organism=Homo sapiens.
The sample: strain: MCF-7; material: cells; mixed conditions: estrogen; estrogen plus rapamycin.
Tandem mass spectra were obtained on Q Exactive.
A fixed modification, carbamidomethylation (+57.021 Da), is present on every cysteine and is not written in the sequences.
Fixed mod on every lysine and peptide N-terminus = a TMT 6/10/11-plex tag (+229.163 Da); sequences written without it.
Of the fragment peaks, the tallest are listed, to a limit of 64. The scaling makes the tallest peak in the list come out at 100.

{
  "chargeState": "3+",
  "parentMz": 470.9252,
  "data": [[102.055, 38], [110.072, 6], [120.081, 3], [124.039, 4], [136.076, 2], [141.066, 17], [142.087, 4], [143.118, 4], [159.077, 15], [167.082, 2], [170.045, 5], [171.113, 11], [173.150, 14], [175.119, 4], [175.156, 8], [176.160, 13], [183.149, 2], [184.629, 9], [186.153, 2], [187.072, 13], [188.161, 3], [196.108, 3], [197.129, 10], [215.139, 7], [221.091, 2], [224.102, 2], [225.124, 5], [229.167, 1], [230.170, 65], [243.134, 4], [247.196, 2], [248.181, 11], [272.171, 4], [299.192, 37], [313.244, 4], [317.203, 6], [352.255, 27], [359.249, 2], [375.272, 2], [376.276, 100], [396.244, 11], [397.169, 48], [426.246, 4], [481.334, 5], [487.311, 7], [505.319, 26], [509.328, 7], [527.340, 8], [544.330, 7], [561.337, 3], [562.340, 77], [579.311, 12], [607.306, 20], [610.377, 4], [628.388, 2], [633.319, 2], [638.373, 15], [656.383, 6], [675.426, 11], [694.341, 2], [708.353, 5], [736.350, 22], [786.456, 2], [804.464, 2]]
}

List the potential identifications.
S(+79.97)PLELGEK
Probability correct: 99%
Lower-ranked matches: none close

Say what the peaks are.
y1: 376.276
y2: 505.319
y3: 562.340
y4: 675.426
y5: 804.464
b1: 397.169
b3: 607.306
b4: 736.350
y1-NH3: 359.249
y2-H2O: 487.311
y3-H2O: 544.330
y5-H2O: 786.456
b2-H3PO4: 396.244
b3-H3PO4: 509.328
b4-H3PO4: 638.373
a3: 579.311
a4: 708.353
int. LG-CO: 143.118
int. GE-CO: 159.077
int. LG: 171.113
int. GE: 187.072
int. LE-CO: 215.139
int. LE-H2O: 225.124
int. LE: 243.134
Imm-E: 102.055
intact tag: 230.170

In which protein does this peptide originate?
NGFI-A-binding protein 2 (NAB2, Q15742), residues 162 to 169.